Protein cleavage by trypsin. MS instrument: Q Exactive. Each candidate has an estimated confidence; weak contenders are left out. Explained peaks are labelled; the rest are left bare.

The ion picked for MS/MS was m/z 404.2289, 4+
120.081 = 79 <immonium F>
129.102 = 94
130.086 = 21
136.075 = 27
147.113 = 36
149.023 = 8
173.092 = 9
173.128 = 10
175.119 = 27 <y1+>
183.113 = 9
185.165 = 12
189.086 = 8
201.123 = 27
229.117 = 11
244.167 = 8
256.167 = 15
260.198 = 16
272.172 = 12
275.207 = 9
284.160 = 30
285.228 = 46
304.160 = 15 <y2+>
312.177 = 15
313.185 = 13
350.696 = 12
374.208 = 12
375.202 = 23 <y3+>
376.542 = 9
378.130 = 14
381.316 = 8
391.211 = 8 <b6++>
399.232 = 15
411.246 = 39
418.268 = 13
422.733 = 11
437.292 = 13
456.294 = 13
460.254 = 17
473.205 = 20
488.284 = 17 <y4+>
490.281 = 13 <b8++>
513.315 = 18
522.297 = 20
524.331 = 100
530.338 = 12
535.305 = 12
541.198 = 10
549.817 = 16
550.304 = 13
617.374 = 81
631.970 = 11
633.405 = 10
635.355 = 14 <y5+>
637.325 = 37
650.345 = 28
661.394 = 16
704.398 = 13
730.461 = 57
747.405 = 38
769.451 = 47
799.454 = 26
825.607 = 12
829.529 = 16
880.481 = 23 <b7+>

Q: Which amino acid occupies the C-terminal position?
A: Arginine [R].

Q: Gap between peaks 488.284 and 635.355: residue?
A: gap=147.071; residue=phenylalanine (F); residue mass=147.068

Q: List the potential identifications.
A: KFPDRHVVFLAER [almost certain]

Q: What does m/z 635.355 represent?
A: m/z 635.355 is y5+: the last 5 residues (FLAER), charge 1+.

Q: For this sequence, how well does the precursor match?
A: Calculation gives m/z 404.2282, hence an error of +1.7 ppm.